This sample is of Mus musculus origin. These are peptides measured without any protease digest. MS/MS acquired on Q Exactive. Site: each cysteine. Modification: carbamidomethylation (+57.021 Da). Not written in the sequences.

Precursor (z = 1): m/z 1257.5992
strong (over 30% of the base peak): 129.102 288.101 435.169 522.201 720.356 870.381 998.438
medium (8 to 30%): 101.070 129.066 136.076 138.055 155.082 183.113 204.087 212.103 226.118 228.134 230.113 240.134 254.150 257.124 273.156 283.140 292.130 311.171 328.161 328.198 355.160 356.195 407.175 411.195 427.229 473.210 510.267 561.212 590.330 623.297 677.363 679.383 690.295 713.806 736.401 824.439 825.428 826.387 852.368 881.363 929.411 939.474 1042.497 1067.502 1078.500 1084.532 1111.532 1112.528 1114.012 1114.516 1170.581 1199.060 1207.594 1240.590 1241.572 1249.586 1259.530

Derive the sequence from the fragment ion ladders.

Converting the precursor at m/z 1257.5992 (1+) to neutral mass gives 1256.592 Da.

For the y series, read from the C-terminus and start from water plus a proton (19.018):
y? 679.383: +660.365 = residues not identified by this step
y? 736.401: +57.018 = G
y? 1084.532: +348.131 = residues not identified by this step
Subtracting the last y ion from MH+: 173.07 = M with the terminal +42.01

The b-ion series, read from the N-terminus, with a start of 1.007 (one proton):
b? 288.101: +287.094 = residues not identified by this step
b? 435.169: +147.068 = F
b? 522.201: +87.032 = S
b? 870.381: +348.180 = residues not identified by this step
b? 998.438: +128.057 = Q
b? 1111.532: +113.094 = L/I
What is left from the last b ion to MH+ less water: 128.06 = Q

b 288.101 plus y 1084.532 differs from the neutral mass plus two protons by 114.03 = N
b 870.381 plus y 679.383 differs from the neutral mass plus two protons by 291.16 = maybe K + Y; order not shown

Putting the steps together: (ac)-MNFSG[291.16]QLQ. This is not a full sequence. L stands for leucine or isoleucine, which have the same mass.

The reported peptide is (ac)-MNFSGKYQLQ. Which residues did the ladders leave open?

- KY: calculated 291.158, observed 291.16
Whole peptide: calculated 1256.586 Da, measured 1256.592.

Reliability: confident
Assigned peaks: 101.07 is immonium Q | 129.07 is y1-H2O | 136.08 is immonium Y | 273.16 is internal SGK | 288.10 is b2 | 292.13 is internal FSG | 407.18 is a3 | 435.17 is b3 | 522.20 is b4 | 561.21 is b5-H2O | 679.38 is y5 | 690.30 is b6-NH3 | 736.40 is y6 | 852.37 is b7-H2O | 870.38 is b7 | 998.44 is b8 | 1084.53 is y9 | 1111.53 is b9